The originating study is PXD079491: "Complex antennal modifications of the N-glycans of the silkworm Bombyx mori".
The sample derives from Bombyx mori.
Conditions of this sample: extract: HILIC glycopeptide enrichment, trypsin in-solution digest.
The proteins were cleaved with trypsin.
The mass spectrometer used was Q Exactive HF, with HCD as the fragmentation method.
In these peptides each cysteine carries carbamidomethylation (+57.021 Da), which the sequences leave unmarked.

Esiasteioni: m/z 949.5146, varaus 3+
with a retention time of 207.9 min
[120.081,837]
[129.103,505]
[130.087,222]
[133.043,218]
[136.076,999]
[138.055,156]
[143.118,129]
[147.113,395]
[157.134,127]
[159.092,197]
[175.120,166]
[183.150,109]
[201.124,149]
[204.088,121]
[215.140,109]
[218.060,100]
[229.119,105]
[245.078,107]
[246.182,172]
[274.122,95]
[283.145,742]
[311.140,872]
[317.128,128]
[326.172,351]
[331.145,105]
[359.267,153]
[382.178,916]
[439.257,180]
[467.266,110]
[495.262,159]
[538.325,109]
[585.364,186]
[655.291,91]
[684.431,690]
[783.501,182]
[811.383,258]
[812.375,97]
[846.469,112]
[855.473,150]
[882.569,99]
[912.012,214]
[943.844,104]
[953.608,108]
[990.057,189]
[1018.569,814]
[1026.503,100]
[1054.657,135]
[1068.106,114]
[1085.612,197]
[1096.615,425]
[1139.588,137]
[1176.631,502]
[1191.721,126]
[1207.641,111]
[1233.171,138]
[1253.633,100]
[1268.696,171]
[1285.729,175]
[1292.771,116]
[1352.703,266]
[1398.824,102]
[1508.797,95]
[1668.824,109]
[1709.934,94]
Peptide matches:
1) YFALCGVGGVLSCGLTHTAVVPLDLVK | 0.99
PTMs: only the fixed ones
Chemical formula: C129H208N32O36S2
Theoretical neutral mass: 2845.4870 Da
Explained intensity: 81%
Cleavages seen: 19 of 26
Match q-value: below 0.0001
Order not fixed by the main ion series: Y1-F2, G9-V10, S12-L15, P22-D24
Peak labels:
m/z 120.081: F immonium
m/z 129.103: y1-H2O+
m/z 130.087: y1-NH3+
m/z 133.043: C(cam) immonium
m/z 136.076: Y immonium
m/z 147.113: y1+
m/z 201.124: int. LS
m/z 215.140: int. LT
m/z 218.060: int. CG
m/z 229.119: int. LD
m/z 246.182: y2+
m/z 274.122: int. LC
m/z 283.145: a2+
m/z 311.140: b2+
m/z 317.128: int. CGV
m/z 326.172: int. PLD
m/z 331.145: int. LCG
m/z 359.267: y3+
m/z 382.178: b3+
m/z 439.257: int. PLDL
m/z 467.266: a4+
m/z 495.262: b4+
m/z 538.325: int. PLDLV
m/z 655.291: b5+
m/z 684.431: y6+
m/z 783.501: y7+
m/z 811.383: b7+
m/z 846.469: y16-H2O++
m/z 855.473: y16++
m/z 882.569: y8+
m/z 912.012: y17++
m/z 953.608: y9+
m/z 990.057: y19++
m/z 1018.569: y20++
m/z 1054.657: y10+
m/z 1068.106: y21++
m/z 1096.615: y22++
m/z 1176.631: y23++
m/z 1191.721: y11+
m/z 1233.171: y24++
m/z 1268.696: y25++
m/z 1292.771: y12+
m/z 1709.934: y16+